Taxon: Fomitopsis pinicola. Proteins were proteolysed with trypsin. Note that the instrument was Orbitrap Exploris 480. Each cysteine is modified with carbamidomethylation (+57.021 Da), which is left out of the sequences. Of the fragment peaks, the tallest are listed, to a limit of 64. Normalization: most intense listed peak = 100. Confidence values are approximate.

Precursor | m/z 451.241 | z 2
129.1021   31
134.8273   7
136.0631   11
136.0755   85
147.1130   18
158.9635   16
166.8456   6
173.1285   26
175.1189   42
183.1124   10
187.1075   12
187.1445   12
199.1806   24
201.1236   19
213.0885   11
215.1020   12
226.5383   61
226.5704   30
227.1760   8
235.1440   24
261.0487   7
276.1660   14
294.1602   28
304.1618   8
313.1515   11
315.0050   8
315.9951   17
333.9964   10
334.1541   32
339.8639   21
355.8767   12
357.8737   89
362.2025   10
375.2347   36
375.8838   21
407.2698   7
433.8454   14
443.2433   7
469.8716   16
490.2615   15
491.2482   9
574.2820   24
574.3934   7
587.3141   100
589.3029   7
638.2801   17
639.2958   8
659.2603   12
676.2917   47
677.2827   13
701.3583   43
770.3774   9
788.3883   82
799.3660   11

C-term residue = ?
Arginine, symbol R.

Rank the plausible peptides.
ISNPDVTR (near certain)

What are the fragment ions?
173.13: a2
175.12: y1
183.11: b2-18
201.12: b2
276.17: y2
294.16: y5^2+
375.23: y3
490.26: y4
587.31: y5
701.36: y6
770.38: y7-18
788.39: y7

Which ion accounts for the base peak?
The identity of the m/z 587.3141 peak is y5: the last 5 residues (PDVTR), charge 1+.